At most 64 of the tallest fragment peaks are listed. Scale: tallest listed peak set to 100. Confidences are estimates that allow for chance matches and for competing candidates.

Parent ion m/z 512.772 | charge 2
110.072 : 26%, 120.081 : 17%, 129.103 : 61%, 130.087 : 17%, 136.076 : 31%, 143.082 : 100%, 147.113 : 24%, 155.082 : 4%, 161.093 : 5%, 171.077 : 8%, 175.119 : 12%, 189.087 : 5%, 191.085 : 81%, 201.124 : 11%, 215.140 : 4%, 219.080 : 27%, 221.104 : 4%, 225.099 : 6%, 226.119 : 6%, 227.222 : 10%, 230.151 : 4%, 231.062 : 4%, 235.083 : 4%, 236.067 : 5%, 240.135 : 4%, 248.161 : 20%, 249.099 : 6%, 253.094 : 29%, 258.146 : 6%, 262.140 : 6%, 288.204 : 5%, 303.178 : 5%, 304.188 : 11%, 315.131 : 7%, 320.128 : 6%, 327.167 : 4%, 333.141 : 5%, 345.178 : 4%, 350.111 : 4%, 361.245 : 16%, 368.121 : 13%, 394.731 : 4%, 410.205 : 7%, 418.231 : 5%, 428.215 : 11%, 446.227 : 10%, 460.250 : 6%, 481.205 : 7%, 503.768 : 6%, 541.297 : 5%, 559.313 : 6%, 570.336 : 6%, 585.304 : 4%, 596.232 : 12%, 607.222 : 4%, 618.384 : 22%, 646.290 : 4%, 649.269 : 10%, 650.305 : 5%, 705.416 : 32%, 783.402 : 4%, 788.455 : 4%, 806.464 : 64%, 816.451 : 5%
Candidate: SMTSGSIITK (99%)
Matched intensity: 48%; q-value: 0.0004; From protein: Keratin 94 (krt94, Q05AL9); Position in protein: 15-24; Protein's organism: Danio rerio; Neutral mass: 1023.529 Da; Order not shown by the fragments: S1-M2, G5-I7
Assignments:
- y1-H2O, 129.10
- y1-NH3, 130.09
- y1, 147.11
- a2, 191.09
- b2, 219.08
- y2-H2O, 230.15
- int GSI-H2O, 240.14
- y2, 248.16
- int GSI, 258.15
- b3, 320.13
- int TSGS, 333.14
- int SGSI, 345.18
- y3, 361.25
- y8-H2O^2+, 394.73
- y9-H2O^2+, 460.25
- p-H2O^2+, 503.77
- y6, 618.38
- b7-H2O, 646.29
- y7, 705.42
- y8-H2O, 788.46
- y8, 806.46

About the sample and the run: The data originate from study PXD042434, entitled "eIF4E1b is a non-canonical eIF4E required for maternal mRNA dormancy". The sample analysed here came from Danio rerio. The sample was digested using trypsin. The fragmentation method was HCD.